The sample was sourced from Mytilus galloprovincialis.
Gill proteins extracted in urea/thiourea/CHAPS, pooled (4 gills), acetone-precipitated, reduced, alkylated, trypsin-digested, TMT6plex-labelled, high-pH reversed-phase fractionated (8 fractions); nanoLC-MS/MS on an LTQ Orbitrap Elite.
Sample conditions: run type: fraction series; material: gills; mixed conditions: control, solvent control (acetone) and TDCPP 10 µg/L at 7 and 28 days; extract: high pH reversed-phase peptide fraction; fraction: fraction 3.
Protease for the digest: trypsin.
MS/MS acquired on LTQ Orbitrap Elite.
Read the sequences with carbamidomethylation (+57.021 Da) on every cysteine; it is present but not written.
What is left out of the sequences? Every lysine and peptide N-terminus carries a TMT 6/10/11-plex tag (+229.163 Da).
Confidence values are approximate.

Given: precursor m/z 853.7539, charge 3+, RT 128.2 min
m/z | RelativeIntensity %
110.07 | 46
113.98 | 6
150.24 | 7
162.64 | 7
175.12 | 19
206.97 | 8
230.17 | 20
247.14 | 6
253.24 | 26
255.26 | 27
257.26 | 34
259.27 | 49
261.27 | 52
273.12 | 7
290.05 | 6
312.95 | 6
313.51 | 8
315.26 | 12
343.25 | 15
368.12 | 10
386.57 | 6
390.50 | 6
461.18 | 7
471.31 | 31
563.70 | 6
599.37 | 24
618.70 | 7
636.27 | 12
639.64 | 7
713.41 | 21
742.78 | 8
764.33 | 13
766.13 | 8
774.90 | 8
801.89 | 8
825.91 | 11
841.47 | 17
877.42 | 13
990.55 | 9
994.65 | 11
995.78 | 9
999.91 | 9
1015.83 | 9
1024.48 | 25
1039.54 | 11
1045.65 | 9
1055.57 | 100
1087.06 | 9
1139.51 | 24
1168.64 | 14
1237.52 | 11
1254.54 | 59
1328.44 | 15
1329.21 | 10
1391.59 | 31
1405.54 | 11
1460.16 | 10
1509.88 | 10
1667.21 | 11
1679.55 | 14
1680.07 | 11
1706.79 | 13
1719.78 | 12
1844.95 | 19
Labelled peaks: 175.12 [y(1) +R]; 636.27 [y(5)]; 764.33 [y(6) +Q]; 877.42 [y(7) +I]; 1024.48 [y(8) +F]; 1139.51 [y(9) +D]; 1254.54 [y(10) +D]; 1391.59 [y(11) +H]; 343.25 [b(1) +L]; 471.31 [b(2) +Q]; 599.37 [b(3) +Q]; 713.41 [b(4) +N]; 841.47 [b(5) +Q]; 1055.57 [b(7) +VD]; 1168.64 [b(8) +I]; 273.12 [y(2)-NH3]; 1237.52 [y(10)-NH3]; 315.26 [a(1)]; 368.12 [int. HDD]; 110.07 [immonium H]; 230.17 [whole tag]
Suggested sequence: LQQNQVDIHDDFIQSCVDR (0.99)
Calculated mass: 2558.2386 Da
Matched intensity: 49%
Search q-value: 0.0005
Protein: Ubiquitin carboxyl-terminal hydrolase 9/24 (MGAL_10B029378, A0A8B6BZS0)
Protein positions: 809-827
Organism: Mytilus galloprovincialis
Residues whose order the peaks leave open: V6-D7, S15-D18